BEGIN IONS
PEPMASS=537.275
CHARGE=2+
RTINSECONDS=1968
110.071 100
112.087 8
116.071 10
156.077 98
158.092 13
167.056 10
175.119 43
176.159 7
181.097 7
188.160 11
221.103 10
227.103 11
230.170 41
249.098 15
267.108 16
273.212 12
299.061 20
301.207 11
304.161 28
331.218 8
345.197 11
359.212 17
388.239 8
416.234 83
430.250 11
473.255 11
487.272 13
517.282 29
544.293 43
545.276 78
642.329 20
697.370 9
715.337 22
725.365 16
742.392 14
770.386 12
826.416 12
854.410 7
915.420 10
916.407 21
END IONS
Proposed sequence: [+229.1629]-EAGGPEER
How sure: 0.99
Also possible: nothing close
Chemical formula: C41[13C]4H73N12[15N]O17; Monoisotopic mass: 1072.5352 Da; Cleavages seen: 6 of 7; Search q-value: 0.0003; Taxon: Homo sapiens; Observed mass: 1072.535 Da
Labelled peaks: 175.119 y1, 304.161 y2, 715.337 y7, 359.212 b1, 430.250 b2, 487.272 b3, 544.293 b4, 770.386 b6, 158.092 y1-NH3, 331.218 a1, 742.392 a6, 112.087 immonium R-NH3, 230.170 cleaved tag

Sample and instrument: Sample origin: Homo sapiens. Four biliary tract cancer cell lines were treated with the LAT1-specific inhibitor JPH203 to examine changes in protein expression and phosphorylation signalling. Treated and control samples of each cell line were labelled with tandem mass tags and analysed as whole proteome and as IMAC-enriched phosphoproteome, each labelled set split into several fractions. Conditions of this sample: strain: KKU-213; material: biliary tract cancer cells; extract: whole proteome. Proteins were cut into peptides with trypsin. The mass spectrometer was Q Exactive.